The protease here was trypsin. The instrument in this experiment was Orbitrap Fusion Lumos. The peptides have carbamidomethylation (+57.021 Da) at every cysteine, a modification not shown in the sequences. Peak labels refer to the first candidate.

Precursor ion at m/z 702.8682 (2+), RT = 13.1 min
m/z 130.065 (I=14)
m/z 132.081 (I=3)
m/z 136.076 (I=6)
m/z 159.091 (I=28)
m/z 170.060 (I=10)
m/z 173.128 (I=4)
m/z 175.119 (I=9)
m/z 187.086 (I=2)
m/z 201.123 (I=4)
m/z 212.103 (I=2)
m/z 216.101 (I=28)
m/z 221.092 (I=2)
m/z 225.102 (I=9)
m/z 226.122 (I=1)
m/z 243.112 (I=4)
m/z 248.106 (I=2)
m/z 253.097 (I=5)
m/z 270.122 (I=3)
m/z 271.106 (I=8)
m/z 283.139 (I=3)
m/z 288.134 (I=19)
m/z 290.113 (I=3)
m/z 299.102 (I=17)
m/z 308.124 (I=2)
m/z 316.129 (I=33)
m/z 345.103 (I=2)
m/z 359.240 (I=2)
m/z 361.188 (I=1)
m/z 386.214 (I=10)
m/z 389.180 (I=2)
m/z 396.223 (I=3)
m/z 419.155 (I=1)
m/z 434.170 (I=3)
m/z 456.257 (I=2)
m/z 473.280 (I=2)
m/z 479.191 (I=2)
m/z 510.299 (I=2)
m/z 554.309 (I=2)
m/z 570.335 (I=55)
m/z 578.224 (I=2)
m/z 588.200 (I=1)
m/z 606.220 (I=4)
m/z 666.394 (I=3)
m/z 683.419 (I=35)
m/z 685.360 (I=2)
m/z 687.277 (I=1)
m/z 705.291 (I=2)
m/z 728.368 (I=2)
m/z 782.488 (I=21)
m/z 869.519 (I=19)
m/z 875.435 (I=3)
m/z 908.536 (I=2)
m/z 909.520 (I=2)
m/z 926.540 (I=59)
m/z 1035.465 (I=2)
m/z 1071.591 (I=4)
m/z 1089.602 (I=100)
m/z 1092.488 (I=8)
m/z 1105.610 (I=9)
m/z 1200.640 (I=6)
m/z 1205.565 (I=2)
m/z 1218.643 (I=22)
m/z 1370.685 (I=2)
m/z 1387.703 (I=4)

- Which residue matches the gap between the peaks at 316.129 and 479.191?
  Difference 163.062, in line with tyrosine (Y) (residue mass 163.063).

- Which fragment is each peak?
  175.12  y1
359.24  y3
473.28  y4
570.34  y5
683.42  y6
782.49  y7
869.52  y8
926.54  y9
1089.60  y10
1218.64  y11
316.13  b2
479.19  b3
456.26  y4-NH3
666.39  y6-NH3
908.54  y9-H2O
909.52  y9-NH3
1071.59  y10-H2O
1200.64  y11-H2O
288.13  a2
212.10  int PN
221.09  int YG
283.14  int PNA
290.11  int YGS-H2O
308.12  int YGS
396.22  int LPNA
136.08  Y immonium
159.09  W immonium

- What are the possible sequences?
  WEYGSVLPNALR (99%)
Another precursor seems to contribute: SLIGCFNLDPNR [z=2] - b2 201.12, y3 386.21, y6 728.37, y7 875.44, y8 1035.47, y9 1092.49, y10 1205.57